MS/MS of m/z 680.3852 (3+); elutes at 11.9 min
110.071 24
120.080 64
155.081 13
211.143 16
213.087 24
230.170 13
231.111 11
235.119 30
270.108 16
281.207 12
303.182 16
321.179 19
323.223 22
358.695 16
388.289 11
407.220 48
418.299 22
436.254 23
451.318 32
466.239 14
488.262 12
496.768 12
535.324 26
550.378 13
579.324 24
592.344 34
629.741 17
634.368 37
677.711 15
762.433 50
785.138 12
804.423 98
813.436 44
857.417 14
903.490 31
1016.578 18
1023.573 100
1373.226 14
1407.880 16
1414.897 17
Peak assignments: y9 = 1023.57, b5 = 804.42, y7^2+ = 407.22, y7 = 813.44, b3 = 592.34, b6 = 903.49, internal PH = 235.12, b2 = 535.32, immonium H = 110.07, internal PD = 213.09, y5 = 579.32, b1 = 436.25, b7 = 1016.58, internal IP = 211.14, y6^2+ = 358.70, internal GPD = 270.11, y4 = 466.24, internal GP = 155.08
Putative peptide: (tmtpro)-MVGPDVIPLPHIYGAR
Assignment confidence: firm
Modifications: a TMTpro tag on the N-terminus | Precursor error: -1.0 ppm | Explained intensity: 57% | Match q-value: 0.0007 | Source protein: Endosomal transmembrane epsin interactor 1 (ENTREP1, Q15884) | Organism: Homo sapiens

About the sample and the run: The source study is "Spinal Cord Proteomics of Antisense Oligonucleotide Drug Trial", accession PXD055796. The sample originates from Homo sapiens. Sample conditions: run type: fraction series; material: spinal cord tissue; extract: high-pH reversed-phase peptide fraction; fraction: 23. Enzyme: trypsin. The fragmentation method was HCD, and the measurements were made on Orbitrap Astral.